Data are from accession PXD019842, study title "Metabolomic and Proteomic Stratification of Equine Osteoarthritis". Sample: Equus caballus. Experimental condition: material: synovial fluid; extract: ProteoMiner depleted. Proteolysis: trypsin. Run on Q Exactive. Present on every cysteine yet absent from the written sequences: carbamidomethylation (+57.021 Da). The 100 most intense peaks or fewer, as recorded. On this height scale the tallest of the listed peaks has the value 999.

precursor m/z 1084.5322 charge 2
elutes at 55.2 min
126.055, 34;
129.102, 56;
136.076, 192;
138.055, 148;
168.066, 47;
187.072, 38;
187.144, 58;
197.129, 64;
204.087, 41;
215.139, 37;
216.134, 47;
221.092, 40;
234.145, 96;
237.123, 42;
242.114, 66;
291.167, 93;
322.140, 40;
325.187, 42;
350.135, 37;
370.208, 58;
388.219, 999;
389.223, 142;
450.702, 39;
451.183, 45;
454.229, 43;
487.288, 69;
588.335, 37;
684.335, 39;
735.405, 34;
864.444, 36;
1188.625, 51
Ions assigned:
* 234.145 = y2 +SK
* 291.167 = y3 +G
* 388.219 = y4 +P
* 487.288 = y5 +V
* 588.335 = y6 +T
* 735.405 = y7 +F
* 864.444 = y8 +E
* 1188.625 = y11 +PVQ
* 215.139 = b2 +IT
* 129.102 = y1-H2O
* 216.134 = y2-H2O
* 370.208 = y4-H2O
* 197.129 = b2-H2O
* 187.144 = a2
* 187.072 = int GE
* 221.092 = int YG
* 242.114 = int PGS
* 322.140 = int TYG
* 325.187 = int PVQ
* 350.135 = int YGE
* 451.183 = int TYGE
* 454.229 = int PVQE
* 136.076 = imm Y
* 389.223 = y4 13C
Top hit: ITYGETGGNSPVQEFTVPGSK (very likely)
PTMs: none
Elemental formula: C95H146N24O34
Precursor mass error: +3.0 ppm
Matched intensity: 86%
Organism: Equus caballus
Measured neutral mass: 2167.050 Da
Residues whose order the peaks leave open: I1-T2, Y3-S10, P11-Q13, S20-K21